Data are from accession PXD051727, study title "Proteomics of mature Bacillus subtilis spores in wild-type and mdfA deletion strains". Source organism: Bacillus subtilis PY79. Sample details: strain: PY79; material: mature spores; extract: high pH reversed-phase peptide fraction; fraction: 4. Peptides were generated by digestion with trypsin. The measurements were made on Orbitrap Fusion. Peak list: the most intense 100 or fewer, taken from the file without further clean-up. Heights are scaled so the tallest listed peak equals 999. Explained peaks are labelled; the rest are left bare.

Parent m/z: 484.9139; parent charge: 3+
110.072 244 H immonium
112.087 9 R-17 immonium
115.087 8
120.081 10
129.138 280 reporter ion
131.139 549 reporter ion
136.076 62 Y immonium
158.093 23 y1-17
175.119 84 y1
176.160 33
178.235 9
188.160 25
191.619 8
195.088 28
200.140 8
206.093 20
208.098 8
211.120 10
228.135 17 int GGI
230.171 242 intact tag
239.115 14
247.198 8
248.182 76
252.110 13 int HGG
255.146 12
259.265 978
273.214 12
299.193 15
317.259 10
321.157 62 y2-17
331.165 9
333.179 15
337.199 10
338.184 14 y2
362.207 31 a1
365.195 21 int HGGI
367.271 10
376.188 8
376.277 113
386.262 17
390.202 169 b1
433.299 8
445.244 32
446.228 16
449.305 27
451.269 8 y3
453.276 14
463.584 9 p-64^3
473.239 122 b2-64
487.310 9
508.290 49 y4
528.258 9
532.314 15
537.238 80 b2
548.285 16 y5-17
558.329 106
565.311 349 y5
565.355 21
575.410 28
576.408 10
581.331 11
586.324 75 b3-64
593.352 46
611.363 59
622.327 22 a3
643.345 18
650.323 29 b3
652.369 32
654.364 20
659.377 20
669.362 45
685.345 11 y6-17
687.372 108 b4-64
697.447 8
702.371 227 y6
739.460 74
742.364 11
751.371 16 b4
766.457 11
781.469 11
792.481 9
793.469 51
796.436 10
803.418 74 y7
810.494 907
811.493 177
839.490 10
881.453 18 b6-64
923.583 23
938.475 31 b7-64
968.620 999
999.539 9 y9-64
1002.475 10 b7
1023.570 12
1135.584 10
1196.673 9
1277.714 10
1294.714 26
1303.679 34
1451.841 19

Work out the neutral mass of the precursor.
Subtract 1.00728 from the m/z and multiply the result by 3: 1451.720 Da.

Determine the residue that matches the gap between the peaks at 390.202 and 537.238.
A residue mass of 147.035, that of methionine (M) with oxidation, matches the observed gap of 147.036.

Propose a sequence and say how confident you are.
(tmt)-C(cam)M(ox)ITHGGIYR
Conf.: very high

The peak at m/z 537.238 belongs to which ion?
The peak at m/z 537.238 belongs to b2, i.e. the first 2 residues (CM), charge 1+.

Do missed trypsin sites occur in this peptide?
Zero missed sites.

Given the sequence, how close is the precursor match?
Theoretical m/z 484.9145; mass error -1.2 ppm.

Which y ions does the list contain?
y1, y2, y3, y4, y5, y6 and y7.